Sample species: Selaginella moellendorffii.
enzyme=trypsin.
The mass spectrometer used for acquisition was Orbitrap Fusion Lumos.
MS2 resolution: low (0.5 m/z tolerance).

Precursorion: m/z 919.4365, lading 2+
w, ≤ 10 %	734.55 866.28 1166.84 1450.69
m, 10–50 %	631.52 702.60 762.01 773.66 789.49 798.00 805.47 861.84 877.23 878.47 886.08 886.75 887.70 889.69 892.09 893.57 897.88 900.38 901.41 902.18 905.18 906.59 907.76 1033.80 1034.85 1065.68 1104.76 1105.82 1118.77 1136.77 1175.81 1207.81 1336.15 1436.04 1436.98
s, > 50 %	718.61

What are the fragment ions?
y6 at 631.52; y7 +A at 702.60; y8 +A at 773.66; y9 +L at 886.75; y10 +M[Oxidation] at 1033.80; y11 +A at 1104.76; y12 +A at 1175.81; y14 +PY at 1436.04; y14++ at 718.61; y15++ +S at 762.01; b7 at 734.55; b8 +A at 805.47; b10 +M[Oxidation]L at 1065.68; b11 +A at 1136.77; b12 +A at 1207.81; b14 +QD at 1450.69; b11-H2O at 1118.77; y10 iso1 at 1034.85; y11 iso1 at 1105.82; y14 iso1 at 1436.98

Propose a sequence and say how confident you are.
DEASPYAAM[Oxidation]LAAQDVAAK [99%]

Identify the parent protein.
40S ribosomal protein S14 (SELMODRAFT_183051, D8SVD4), residues 67 to 84.